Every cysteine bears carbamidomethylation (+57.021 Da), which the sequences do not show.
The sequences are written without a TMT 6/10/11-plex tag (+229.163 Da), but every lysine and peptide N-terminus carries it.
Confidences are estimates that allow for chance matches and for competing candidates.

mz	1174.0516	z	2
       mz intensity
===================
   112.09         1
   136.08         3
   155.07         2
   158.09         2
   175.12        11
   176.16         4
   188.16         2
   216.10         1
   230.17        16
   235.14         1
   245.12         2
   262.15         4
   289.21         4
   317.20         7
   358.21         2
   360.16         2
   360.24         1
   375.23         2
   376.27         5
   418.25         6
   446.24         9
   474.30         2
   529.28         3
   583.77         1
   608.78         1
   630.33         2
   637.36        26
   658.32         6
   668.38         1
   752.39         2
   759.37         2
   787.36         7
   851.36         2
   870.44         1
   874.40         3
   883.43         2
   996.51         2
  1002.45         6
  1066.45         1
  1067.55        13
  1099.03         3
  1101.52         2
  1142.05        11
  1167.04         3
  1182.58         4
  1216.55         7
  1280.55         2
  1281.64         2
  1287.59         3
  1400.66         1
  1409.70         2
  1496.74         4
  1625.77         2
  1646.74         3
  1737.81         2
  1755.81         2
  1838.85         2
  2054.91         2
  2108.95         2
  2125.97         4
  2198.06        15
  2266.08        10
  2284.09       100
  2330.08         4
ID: SEM[Oxidation]EESQVDALMDYVLSR 99%
Mods: oxidation on M3; Formula: C95[13C]4H160N23[15N]O37S2; Precursor mass error: -1.5 ppm; Bond coverage: 16 of 17; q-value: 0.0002; Protein match: HEPN domain-containing protein (NEMVEDRAFT_v1g199235, A7RMC3); Position in protein: 809-826; Protein's organism: Nematostella vectensis; Neutral mass: 2346.089 Da
Ions assigned: [(112.09, "Imm-R-NH3"), (136.08, "Imm-Y"), (158.09, "y1-NH3"), (175.12, "y1"), (230.17, "intact tag"), (245.12, "y2-NH3"), (262.15, "y2"), (289.21, "a1"), (317.20, "b1"), (358.21, "y3-NH3"), (360.16, "internal-LMD"), (375.23, "y3"), (418.25, "a2"), (446.24, "b2"), (474.30, "y4"), (529.28, "b3-CH4SO"), (637.36, "y5"), (658.32, "b4-CH4SO"), (752.39, "y6"), (787.36, "b5-CH4SO"), (851.36, "b5"), (874.40, "b6-CH4SO"), (883.43, "y7"), (996.51, "y8"), (1002.45, "b7-CH4SO"), (1066.45, "b7"), (1067.55, "y9"), (1101.52, "b8-CH4SO"), (1142.05, "p-CH4SO++"), (1182.58, "y10"), (1216.55, "b9-CH4SO"), (1280.55, "b9"), (1281.64, "y11"), (1287.59, "b10-CH4SO"), (1400.66, "b11-CH4SO"), (1409.70, "y12"), (1496.74, "y13"), (1625.77, "y14"), (1646.74, "b13-CH4SO"), (1737.81, "y15-NH3")]

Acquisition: Origin (species): Nematostella vectensis. Recorded for this sample: material: decellularized mesoglea (extracellular matrix). Proteolytic enzyme: trypsin. Instrument used: Q Exactive.